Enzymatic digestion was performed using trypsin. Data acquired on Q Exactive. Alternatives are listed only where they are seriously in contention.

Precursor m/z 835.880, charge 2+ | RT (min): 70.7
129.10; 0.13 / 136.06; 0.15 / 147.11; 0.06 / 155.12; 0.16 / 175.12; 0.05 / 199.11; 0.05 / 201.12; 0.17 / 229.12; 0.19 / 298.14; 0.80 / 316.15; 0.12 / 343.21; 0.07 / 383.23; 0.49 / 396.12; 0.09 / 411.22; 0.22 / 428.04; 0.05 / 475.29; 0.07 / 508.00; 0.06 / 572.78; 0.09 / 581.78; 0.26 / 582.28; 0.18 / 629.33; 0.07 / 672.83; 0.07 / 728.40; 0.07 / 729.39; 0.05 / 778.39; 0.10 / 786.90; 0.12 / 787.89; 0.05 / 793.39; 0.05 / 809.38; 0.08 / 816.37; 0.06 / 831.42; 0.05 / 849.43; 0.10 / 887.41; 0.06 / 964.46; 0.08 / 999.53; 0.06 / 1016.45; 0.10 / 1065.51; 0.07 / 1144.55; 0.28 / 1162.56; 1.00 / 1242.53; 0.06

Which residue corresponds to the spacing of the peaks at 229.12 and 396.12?
Between the peaks lies a gap of 167.00, matching serine (S) with phosphorylation, for which the residue mass is 167.00.

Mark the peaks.
y1 +K at 147.11, y4 +KAE at 475.29, y7 +SSE at 778.39, y8 +A at 849.43, y9 +D at 964.46, y10 +T at 1065.51, y11 +P at 1162.56, y11++ at 581.78, b2 +DL at 229.12, b3 +S(+79.97) at 396.12, y1-H2O at 129.10, y8-H2O at 831.42, y11-H2O at 1144.55, y11-H2O++ at 572.78, y13-H3PO4++ at 672.83, b3-H3PO4 at 298.14, b4-H3PO4 at 411.22, a2 at 201.12, p-H3PO4++ at 786.90, int PT at 199.11

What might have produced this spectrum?
- DLS(+79.97)IPTDASSEKAEK (prob. 99%)